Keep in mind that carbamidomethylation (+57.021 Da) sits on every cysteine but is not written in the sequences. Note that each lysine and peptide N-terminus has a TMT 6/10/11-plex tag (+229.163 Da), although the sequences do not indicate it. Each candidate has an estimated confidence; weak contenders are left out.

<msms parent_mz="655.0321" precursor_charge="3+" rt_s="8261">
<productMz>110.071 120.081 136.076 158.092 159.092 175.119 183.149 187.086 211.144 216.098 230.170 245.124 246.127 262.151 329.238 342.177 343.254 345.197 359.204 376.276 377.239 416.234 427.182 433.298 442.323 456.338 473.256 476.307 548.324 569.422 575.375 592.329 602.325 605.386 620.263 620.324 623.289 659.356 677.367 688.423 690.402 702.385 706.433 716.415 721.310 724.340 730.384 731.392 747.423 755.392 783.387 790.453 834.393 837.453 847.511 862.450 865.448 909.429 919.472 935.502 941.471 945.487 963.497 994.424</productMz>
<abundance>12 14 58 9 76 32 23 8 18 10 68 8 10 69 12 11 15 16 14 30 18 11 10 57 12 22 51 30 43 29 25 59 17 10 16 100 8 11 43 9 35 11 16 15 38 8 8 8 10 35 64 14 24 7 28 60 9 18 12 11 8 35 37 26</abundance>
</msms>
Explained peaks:
y1 376.276
y2 433.298
y3 548.324
y4 677.367
y5 790.453
b1 377.239
b2 476.307
b3 575.375
b4 690.402
b5 747.423
b6 862.450
b7 963.497
y4-H2O 659.356
b7-H2O 945.487
a7 935.502
immonium F 120.081
cleaved tag 230.170
Proposed sequence: FVVDGDTPLIEN(deam)GK
Estimated confidence: 99%
Molecular formula: C83[13C]8H145N17[15N]2O28
Calculated monoisotopic mass: 1962.0716 Da
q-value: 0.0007
Protein match: Unconventional myosin-Id (MYO1D, A0A0B8RTG1)
Location: 282-295
Species: Sus scrofa
Observed mass: 1962.074 Da
Residues the ladder does not order: P8-L9

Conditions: Derived from Sus scrofa domesticus. Sample details: material: lung tissue; tmt mix: control and hydrogen sulfide inhalation lung samples; fraction: fraction 4. The enzyme used for digestion was trypsin. Setup: Orbitrap Fusion Lumos, HCD.